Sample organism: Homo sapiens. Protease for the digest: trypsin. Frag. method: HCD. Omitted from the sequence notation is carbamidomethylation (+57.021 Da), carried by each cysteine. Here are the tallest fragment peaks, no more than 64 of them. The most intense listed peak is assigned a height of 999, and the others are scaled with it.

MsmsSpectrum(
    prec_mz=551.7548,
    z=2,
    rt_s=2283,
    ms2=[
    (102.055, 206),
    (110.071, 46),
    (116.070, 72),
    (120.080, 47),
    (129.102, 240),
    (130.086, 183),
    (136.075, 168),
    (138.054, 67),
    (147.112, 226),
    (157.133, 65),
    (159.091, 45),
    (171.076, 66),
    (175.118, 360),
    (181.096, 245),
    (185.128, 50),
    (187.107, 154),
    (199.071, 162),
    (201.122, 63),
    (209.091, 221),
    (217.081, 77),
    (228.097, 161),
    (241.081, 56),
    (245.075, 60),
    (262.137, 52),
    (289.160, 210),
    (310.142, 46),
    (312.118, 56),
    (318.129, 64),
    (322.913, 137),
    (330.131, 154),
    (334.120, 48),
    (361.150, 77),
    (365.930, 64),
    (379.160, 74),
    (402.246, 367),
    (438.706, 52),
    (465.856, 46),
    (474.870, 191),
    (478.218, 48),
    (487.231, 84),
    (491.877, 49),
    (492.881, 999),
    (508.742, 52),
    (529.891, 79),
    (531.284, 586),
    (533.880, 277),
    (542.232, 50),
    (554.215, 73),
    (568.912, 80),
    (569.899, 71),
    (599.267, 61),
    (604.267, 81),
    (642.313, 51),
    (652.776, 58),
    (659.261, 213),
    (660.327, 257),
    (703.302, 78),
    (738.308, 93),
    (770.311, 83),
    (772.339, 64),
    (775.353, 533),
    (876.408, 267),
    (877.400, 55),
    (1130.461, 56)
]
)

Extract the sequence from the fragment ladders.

The precursor at m/z 551.7548 with charge 2+ has a neutral mass of 1101.495 Da.

y series, reading in from the C-terminus, initial value water plus a proton (19.018):
y1 175.118: +156.100 = R
y2 289.160: +114.042 = N
y3 402.246: +113.086 = L/I
y4 531.284: +129.038 = E
y5 660.327: +129.043 = E
y6 775.353: +115.026 = possibly D
y7 876.408: +101.055 = T
Remaining mass between the last y ion and MH+: 226.09 = possibly E + P

Together the steps give <226.09>T<115.026>EELNR, with each open stretch written as its mass. L stands for leucine or isoleucine, which have the same mass.

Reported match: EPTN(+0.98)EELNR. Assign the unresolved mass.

EP weighs 226.095, for the gap of 226.09.
N(+0.98) weighs 115.027, for the gap of 115.026.
Total: 1101.494 Da calculated, 1101.495 Da from the precursor.

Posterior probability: 99%
Fragment matches:
102.055 → a1
175.118 → y1
209.091 → b2-H2O
289.160 → y2
310.142 → b3-H2O
402.246 → y3
438.706 → y7²⁺
487.231 → y8²⁺
531.284 → y4
642.313 → y5-H2O
660.327 → y5
775.353 → y6
876.408 → y7